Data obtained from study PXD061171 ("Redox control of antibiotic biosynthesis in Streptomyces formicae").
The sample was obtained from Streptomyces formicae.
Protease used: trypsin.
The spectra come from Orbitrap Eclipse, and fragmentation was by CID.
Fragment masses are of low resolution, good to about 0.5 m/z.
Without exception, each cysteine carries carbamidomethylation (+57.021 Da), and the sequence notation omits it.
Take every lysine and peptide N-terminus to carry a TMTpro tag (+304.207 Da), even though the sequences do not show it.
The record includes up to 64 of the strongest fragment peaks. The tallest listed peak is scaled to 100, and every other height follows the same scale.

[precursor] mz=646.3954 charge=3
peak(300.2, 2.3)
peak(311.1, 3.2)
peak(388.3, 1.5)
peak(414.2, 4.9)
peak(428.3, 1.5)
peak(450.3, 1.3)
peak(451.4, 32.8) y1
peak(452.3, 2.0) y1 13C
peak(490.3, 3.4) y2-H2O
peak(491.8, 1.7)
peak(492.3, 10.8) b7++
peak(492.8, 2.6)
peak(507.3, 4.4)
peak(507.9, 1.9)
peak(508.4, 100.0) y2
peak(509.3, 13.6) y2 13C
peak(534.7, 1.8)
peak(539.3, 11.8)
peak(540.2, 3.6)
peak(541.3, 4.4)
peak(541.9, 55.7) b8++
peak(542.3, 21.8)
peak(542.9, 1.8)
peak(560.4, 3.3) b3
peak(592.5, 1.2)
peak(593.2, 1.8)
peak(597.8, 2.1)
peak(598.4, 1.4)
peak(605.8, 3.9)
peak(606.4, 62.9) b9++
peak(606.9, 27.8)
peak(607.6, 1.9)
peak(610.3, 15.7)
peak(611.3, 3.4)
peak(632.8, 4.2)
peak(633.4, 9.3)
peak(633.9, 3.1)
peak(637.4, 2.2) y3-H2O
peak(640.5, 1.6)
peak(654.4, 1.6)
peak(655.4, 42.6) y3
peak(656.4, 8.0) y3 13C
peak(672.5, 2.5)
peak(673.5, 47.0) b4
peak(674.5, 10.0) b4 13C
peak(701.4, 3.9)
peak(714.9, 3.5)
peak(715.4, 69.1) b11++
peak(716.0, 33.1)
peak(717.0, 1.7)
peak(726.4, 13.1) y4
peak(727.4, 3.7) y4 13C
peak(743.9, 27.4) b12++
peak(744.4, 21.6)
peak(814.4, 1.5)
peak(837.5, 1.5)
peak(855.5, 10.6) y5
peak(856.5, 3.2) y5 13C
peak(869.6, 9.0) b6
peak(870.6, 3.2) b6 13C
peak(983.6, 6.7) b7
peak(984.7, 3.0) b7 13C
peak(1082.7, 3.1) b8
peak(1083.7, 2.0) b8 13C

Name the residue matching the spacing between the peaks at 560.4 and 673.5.
The interval measures 113.1 and matches leucine or isoleucine (L/I), residue mass 113.1.

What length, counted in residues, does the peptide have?
Residues: 13.

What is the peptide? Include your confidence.
AALLPVNVEAFGK 99%

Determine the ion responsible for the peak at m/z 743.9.
The ion observed at m/z 743.9 is b12++. It represents the first 12 residues (AALLPVNVEAFG), charge 2+.

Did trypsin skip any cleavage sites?
Zero.

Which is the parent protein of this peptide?
Collagen alpha 1(I) chain (KY5_5320c, A0A291QFK4), residues 245 to 257.